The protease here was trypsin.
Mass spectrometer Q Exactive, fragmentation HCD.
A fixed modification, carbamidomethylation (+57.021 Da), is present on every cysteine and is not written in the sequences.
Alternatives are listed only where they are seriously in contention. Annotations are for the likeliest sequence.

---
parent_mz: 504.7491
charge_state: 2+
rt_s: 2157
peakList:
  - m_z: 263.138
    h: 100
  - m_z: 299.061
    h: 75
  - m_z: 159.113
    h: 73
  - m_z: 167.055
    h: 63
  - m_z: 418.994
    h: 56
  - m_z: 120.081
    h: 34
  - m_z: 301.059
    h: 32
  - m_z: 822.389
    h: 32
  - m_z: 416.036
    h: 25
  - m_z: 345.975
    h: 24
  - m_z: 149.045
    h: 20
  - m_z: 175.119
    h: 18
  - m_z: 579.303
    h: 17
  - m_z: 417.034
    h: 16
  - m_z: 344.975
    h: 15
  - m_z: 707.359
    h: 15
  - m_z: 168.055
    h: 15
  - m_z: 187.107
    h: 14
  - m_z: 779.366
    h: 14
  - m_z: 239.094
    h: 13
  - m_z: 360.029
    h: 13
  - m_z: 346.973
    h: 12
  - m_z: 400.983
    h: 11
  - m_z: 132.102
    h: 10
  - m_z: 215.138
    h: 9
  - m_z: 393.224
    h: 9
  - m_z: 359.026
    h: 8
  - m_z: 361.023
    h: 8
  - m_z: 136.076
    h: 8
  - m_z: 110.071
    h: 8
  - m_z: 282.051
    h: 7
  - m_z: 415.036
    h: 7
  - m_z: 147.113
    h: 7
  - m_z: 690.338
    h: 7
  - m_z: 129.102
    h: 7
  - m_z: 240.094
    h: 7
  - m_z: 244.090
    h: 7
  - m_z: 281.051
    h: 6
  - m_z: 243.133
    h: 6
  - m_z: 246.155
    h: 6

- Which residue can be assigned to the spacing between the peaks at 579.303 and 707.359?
  Here the gap is 128.056, a match for glutamine (Q) with its residue mass of 128.059.

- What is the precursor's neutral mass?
  Neutral mass = 2 × (m/z − 1.00728) = 1007.484 Da.

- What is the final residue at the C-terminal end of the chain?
  Arginine [R].

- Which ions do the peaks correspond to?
  175.119,y1 +R
246.155,y2 +A
393.224,y3 +F
579.303,y4 +W
707.359,y5 +Q
822.389,y6 +D
187.107,b2 +SV
690.338,y5-NH3
159.113,a2
120.081,immonium F

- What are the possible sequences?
  - SVDQWFAR (confidence 99%)

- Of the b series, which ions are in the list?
  b2.

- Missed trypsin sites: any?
  Zero.